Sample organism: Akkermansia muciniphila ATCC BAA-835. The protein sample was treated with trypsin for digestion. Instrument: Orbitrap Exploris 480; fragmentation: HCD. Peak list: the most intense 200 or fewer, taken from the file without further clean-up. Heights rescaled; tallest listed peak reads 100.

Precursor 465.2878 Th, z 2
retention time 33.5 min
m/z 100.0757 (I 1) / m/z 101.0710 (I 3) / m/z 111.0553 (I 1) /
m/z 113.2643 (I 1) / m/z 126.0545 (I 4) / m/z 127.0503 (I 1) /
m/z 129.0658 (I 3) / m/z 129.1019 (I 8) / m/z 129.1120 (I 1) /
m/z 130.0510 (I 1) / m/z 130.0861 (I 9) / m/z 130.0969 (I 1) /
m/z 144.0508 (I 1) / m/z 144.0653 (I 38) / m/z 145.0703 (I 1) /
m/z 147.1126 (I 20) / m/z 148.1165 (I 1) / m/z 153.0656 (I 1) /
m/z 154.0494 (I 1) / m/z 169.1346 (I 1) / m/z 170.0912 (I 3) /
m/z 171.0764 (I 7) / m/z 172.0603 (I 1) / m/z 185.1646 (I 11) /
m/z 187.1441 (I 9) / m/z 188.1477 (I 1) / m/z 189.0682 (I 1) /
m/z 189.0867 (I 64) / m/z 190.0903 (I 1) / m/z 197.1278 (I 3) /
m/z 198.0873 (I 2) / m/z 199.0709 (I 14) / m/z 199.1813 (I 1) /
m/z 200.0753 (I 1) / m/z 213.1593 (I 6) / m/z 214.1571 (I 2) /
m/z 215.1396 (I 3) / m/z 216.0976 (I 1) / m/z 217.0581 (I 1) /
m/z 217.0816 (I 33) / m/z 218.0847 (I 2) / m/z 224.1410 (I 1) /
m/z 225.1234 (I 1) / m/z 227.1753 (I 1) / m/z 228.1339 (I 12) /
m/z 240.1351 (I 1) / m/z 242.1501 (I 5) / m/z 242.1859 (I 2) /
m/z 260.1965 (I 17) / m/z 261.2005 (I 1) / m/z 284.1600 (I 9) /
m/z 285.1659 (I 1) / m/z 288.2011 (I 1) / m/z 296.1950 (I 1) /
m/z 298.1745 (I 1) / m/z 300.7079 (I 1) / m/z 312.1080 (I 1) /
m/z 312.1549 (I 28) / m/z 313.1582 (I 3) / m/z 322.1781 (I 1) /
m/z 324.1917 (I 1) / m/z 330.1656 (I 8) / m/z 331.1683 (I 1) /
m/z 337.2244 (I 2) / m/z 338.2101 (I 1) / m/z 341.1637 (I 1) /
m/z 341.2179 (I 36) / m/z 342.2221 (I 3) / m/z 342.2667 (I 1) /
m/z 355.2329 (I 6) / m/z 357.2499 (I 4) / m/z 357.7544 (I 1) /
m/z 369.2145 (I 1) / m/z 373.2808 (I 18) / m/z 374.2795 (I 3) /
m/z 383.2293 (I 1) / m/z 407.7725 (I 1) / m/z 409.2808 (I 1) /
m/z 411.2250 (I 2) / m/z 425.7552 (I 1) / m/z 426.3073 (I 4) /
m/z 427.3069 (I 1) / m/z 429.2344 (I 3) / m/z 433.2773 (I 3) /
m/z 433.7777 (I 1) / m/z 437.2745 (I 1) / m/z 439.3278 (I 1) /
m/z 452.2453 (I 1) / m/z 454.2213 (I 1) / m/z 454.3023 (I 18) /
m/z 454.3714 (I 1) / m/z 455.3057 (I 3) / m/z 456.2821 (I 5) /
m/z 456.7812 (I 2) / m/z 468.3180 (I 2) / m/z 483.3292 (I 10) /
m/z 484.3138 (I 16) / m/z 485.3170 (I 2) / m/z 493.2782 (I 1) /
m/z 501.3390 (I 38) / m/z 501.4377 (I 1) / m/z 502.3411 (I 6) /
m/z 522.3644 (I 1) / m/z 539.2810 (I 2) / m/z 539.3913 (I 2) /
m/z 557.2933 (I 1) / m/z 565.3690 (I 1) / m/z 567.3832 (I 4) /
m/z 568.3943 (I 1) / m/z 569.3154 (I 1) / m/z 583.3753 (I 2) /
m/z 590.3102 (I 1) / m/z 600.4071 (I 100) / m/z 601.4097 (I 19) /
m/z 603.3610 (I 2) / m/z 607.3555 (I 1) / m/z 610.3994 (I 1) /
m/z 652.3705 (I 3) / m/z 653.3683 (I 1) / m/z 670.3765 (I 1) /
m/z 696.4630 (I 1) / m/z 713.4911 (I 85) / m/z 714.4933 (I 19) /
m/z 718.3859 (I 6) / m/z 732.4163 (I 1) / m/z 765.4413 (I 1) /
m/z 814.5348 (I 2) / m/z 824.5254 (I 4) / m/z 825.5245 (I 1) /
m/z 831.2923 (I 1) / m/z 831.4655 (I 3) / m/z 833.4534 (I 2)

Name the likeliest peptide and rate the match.
DTLVQLLK
Assignment confidence: 99%

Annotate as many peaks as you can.
147.1126 is y1 +K, 260.1965 is y2 +L, 373.2808 is y3 +L, 501.3390 is y4 +Q, 600.4071 is y5 +V, 300.7079 is y5++, 713.4911 is y6 +L, 357.2499 is y6++, 814.5348 is y7 +T, 407.7725 is y7++, 217.0816 is b2 +DT, 330.1656 is b3 +L, 429.2344 is b4 +V, 557.2933 is b5 +Q, 670.3765 is b6 +L, 129.1019 is y1-H2O, 130.0861 is y1-NH3, 242.1859 is y2-H2O, 483.3292 is y4-H2O, 484.3138 is y4-NH3, 583.3753 is y5-NH3, 696.4630 is y6-NH3, 199.0709 is b2-H2O, 312.1549 is b3-H2O, 411.2250 is b4-H2O, 539.2810 is b5-H2O, 652.3705 is b6-H2O, 189.0867 is a2, 456.2821 is parent-H2O++, 185.1646 is internal LV-CO, 187.1441 is internal TL-CO, 197.1278 is internal TL-H2O, 199.1813 is internal LL-CO, 213.1593 is internal LV, 214.1571 is internal QL-CO, 215.1396 is internal TL, 227.1753 is internal LL, 228.1339 is internal VQ, 242.1501 is internal QL, 341.2179 is internal LVQ, 355.2329 is internal QLL, 454.3023 is internal LVQL, 101.0710 is imm. Q, 148.1165 is y1 isotope, 188.1477 is internal TL-CO isotope, 190.0903 is a2 isotope, 200.0753 is b2-H2O isotope, 218.0847 is b2 isotope, 261.2005 is y2 isotope, 313.1582 is b3-H2O isotope, 331.1683 is b3 isotope, 342.2221 is internal LVQ isotope, 357.7544 is y6++ isotope, 455.3057 is internal LVQL isotope, 456.7812 is parent-H2O++ isotope, 485.3170 is y4-NH3 isotope, 502.3411 is y4 isotope, 601.4097 is y5 isotope, 653.3683 is b6-H2O isotope, 714.4933 is y6 isotope

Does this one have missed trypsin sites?
Zero.

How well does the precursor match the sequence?
+1.8 ppm, based on a calculated m/z of 465.2869.

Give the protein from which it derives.
Thioredoxin domain-containing protein (Amuc_1484, B2UL33), residues 165 to 172.

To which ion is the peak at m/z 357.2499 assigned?
The m/z 357.2499 peak is y6++, meaning the last 6 residues (LVQLLK), charge 2+.